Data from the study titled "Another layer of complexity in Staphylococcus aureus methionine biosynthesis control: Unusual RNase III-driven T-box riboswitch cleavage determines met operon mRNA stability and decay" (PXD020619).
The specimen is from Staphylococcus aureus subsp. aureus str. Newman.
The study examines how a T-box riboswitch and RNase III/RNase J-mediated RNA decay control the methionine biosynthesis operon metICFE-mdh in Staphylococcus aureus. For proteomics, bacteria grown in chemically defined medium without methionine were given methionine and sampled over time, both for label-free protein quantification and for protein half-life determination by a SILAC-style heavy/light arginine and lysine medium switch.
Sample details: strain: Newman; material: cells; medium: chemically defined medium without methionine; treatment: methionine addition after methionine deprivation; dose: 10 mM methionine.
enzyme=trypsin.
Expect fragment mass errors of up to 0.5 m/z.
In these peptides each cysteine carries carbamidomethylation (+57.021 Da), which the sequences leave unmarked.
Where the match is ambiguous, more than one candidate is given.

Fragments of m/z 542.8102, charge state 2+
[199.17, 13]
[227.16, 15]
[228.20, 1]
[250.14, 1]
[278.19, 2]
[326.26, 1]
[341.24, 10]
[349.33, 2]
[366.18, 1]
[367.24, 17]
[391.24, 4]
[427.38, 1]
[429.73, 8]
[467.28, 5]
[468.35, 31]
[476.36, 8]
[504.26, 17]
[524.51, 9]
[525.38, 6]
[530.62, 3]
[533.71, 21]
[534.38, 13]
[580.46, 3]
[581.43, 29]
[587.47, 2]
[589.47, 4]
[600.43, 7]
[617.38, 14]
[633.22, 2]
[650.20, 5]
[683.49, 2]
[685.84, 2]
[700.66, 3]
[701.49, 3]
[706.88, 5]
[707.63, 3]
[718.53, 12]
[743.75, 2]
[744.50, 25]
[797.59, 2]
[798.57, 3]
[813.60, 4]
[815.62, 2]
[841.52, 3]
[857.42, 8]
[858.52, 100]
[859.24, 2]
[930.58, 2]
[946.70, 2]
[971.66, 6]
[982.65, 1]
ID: LLNYITPDK[Label:13C(6)15N(2)] (99%)
PTMs: a heavy SILAC label on K9 | Chemical formula: C44[13C]6H81N9[15N]2O15 | Calculated mass: 1083.6056 Da | Cleavages seen: 8 of 8 | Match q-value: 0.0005 | Protein: FeS assembly ATPase SufC (sufC, A0A0H3K7Q2) | Location: 208-216 | Residues the ladder does not order: none
Explained peaks:
858.52: y7+
468.35: y4+
581.43: y5+
744.50: y6+
533.71: prec-H2O++
504.26: b4+
367.24: y3+
227.16: b2+
617.38: b5+
199.17: a2+
718.53: b6+
341.24: b3+
429.73: y7++
476.36: a4+
600.43: b5-NH3+
971.66: y8+
589.47: a5+
841.52: y7-NH3+
701.49: b6-NH3+
798.57: b7-NH3+
815.62: b7+
930.58: b8+